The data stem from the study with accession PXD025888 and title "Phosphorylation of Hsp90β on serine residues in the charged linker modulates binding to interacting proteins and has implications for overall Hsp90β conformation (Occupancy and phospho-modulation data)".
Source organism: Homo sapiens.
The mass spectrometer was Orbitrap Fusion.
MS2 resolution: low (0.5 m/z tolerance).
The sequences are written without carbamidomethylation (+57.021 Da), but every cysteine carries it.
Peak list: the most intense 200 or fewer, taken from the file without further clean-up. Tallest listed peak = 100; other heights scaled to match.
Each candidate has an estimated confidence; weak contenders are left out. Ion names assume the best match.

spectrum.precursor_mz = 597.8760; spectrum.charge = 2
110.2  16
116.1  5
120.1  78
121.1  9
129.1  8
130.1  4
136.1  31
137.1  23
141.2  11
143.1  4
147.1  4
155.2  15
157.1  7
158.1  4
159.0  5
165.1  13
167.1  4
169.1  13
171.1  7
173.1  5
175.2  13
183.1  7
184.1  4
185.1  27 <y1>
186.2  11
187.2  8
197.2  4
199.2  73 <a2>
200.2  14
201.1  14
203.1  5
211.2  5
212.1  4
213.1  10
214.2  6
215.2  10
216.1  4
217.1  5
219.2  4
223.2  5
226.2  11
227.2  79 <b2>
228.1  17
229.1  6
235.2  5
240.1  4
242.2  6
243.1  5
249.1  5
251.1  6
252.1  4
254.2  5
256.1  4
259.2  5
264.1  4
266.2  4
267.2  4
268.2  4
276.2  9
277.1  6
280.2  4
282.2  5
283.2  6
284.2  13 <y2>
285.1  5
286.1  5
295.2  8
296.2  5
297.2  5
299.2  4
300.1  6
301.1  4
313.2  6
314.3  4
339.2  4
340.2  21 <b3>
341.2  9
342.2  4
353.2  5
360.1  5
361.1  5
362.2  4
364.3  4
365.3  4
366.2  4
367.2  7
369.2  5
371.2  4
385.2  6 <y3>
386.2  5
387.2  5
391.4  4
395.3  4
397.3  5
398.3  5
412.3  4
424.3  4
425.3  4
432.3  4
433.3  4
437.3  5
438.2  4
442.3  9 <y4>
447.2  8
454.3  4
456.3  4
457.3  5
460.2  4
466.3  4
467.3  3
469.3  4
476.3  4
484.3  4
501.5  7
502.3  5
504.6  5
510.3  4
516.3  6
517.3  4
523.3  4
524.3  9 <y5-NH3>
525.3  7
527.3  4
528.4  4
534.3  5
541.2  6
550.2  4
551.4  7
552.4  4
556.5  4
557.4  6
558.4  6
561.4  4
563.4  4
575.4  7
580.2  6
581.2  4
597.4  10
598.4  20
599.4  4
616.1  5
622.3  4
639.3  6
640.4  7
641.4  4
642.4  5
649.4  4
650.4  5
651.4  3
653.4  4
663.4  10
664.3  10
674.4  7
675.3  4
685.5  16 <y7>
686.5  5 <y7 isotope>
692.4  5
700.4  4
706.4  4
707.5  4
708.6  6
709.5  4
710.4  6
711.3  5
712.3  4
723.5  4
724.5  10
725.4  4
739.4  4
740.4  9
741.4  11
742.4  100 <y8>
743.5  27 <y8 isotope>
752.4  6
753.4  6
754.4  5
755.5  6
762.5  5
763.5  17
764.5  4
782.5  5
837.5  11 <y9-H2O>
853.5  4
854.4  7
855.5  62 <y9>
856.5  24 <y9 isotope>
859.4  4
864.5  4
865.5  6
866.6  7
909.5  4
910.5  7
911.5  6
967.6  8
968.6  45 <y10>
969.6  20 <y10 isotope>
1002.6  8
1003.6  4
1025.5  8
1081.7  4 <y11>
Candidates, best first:
#1 LLLLGSGVGTVR[Label:13C(6)15N(4)] - 0.99
Mods: a heavy SILAC label on R12 | Elemental formula: C47[13C]6H97N11[15N]4O15 | Share of listed intensity explained: 32% | Stretches of unproven order: S6-V8